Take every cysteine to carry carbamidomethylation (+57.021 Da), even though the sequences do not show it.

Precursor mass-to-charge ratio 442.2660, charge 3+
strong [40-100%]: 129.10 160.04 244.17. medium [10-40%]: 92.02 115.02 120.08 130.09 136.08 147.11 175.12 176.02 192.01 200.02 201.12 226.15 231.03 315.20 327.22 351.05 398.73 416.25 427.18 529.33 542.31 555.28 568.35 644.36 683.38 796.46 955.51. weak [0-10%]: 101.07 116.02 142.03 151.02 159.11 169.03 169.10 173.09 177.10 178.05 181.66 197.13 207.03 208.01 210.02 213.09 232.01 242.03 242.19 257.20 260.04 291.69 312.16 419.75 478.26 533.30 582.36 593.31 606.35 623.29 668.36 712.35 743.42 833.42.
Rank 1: LKKPDVDITAPK, almost certain
PTMs: none; Formula: C60H105N15O18; Explained intensity: 53%; Bonds covered: 10 of 11; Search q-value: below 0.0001
Fragment ions: y1-H2O (129.10), y1-NH3 (130.09), y1 (147.11), y2-H2O (226.15), b2 (242.19), y2 (244.17), b5^2 (291.69), int(PDV) (312.16), y3 (315.20), b7^2 (398.73), y4 (416.25), int(PDVD) (427.18), y9^2 (478.26), y5 (529.33), y10-H2O^2 (533.30), y10^2 (542.31), b5 (582.36), y11^2 (606.35), y6 (644.36), y7 (743.42), b7 (796.46), y9 (955.51)

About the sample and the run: The sample is from Mus musculus. The proteins had been digested by trypsin. The spectra come from Orbitrap Eclipse, and fragmentation was by HCD.